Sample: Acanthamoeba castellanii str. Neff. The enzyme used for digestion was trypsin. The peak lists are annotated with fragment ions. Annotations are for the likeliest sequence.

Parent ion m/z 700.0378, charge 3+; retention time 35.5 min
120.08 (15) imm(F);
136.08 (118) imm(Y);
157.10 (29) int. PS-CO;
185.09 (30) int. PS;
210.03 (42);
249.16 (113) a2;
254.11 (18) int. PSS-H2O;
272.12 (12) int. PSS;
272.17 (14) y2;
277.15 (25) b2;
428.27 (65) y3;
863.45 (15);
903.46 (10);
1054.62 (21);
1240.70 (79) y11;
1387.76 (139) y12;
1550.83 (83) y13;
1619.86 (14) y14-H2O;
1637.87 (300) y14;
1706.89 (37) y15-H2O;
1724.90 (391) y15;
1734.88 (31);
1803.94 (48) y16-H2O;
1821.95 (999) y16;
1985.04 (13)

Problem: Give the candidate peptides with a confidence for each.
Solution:
1) LYPSSYFGEIALLTDRPR	99%

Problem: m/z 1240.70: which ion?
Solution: m/z 1240.70 represents y11, namely the last 11 residues (GEIALLTDRPR), charge 1+.